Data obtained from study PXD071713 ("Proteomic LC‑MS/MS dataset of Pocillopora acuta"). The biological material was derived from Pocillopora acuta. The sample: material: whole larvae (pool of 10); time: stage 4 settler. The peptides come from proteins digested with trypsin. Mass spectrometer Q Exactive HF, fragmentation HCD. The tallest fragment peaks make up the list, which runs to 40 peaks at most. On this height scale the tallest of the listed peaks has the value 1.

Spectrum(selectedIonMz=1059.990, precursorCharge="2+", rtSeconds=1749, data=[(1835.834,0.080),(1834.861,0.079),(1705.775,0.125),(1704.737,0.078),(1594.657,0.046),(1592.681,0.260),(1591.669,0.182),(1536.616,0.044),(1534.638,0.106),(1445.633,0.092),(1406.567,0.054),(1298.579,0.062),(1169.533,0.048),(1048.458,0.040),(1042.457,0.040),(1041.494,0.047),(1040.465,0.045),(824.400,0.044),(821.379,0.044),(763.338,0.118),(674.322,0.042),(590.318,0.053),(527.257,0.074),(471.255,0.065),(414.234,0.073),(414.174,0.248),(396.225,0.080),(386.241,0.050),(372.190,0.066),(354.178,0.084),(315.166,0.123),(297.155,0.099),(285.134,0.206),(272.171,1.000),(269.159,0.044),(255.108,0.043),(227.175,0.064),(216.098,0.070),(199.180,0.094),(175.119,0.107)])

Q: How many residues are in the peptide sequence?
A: 17 residues.

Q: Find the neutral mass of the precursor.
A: M = (m/z − 1.00728) × 2 = 2117.965 Da.

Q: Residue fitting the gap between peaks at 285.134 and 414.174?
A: The match is glutamate (E): gap 129.040, residue mass 129.043.

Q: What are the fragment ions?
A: 590.32 y(5), 824.40 y(7) +YA, 1040.47 y(9) +SE, 1169.53 y(10) +E, 1298.58 y(11) +E, 1445.63 y(12) +F, 1592.68 y(13) +F, 1705.78 y(14) +I, 1834.86 y(15) +E, 285.13 b(2) +FH, 414.17 b(3) +E, 527.26 b(4) +I, 674.32 b(5) +F, 821.38 b(6) +F, 386.24 y(3)-H2O, 297.16 GEK-H2O internal, 315.17 GEK internal

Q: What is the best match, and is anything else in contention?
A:
1. FHEIFFEESEYAGEKEK, firm, 99%